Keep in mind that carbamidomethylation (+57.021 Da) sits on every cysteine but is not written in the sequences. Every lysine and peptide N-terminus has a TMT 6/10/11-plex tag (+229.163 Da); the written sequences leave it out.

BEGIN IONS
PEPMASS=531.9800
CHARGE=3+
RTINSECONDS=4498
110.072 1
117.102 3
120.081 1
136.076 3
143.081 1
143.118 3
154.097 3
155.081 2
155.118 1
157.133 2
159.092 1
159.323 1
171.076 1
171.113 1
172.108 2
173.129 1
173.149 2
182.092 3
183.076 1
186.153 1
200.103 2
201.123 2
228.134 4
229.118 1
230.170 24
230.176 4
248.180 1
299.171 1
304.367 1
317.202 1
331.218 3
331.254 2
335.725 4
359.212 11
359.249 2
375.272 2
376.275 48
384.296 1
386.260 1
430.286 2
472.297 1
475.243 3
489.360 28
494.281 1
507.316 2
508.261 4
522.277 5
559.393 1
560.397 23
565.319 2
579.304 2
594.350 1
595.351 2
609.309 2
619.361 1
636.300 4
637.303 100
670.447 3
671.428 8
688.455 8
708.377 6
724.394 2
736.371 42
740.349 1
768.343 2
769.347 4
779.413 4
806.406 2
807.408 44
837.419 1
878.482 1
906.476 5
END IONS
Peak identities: 376.275 y1, 489.360 y2, 560.397 y3, 688.455 y4, 359.212 b1, 522.277 b2, 637.303 b3, 736.371 b4, 807.408 b5, 906.476 b6, 359.249 y1-NH3, 670.447 y4-H2O, 671.428 y4-NH3, 331.218 a1, 494.281 a2, 609.309 a3, 708.377 a4, 779.413 a5, 878.482 a6, 143.118 internal VA-CO, 171.113 internal VA, 172.108 internal QA-CO, 200.103 internal QA, 228.134 internal VQ, 299.171 internal AVQ, 136.076 immonium Y, 230.170 cleaved tag
Likeliest peptide: EYDVAVQAIK (99%)
PTMs: only the fixed ones
Chemical formula: C67[13C]8H122N14[15N]2O21
Bonds covered: 9 of 9
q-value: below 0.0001
Observed mass: 1592.918 Da
Residues the ladder does not order: none

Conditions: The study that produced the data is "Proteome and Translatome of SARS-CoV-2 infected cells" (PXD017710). Species of origin: Homo sapiens. Digestion was done with trypsin. Recorded with HCD fragmentation (instrument: Q Exactive HF).